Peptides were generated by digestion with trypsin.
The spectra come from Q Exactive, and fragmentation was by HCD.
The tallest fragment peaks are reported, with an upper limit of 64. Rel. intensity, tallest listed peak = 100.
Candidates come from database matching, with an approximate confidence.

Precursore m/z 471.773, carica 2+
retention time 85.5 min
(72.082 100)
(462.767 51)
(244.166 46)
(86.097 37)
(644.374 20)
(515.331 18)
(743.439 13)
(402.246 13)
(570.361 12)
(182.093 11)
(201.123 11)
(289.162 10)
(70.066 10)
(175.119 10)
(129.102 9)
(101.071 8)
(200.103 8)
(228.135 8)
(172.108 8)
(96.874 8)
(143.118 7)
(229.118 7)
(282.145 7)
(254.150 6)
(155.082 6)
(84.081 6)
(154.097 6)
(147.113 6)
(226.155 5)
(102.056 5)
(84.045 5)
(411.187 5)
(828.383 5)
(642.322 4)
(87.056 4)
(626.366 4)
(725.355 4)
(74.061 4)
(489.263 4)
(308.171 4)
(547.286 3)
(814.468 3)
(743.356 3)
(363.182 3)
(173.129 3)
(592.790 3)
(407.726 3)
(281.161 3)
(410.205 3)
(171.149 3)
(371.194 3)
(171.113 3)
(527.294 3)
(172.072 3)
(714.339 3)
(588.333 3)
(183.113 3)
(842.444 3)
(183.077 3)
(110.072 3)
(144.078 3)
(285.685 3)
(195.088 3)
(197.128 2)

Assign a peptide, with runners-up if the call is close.
QAVLDQLR [95%]

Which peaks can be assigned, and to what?
175.119	y1+
644.374	y5+
743.439	y6+
200.103	b2+
626.366	y5-H2O+
182.093	b2-H2O+
183.077	b2-NH3+
281.161	b3-H2O+
282.145	b3-NH3+
101.071	a1+
172.108	a2+
462.767	p-H2O++
143.118	internal-AV-CO
171.113	internal-AV
201.123	internal-LD-CO
229.118	internal-LD
72.082	imm. V
84.045	imm. Q-NH3
86.097	imm. L/I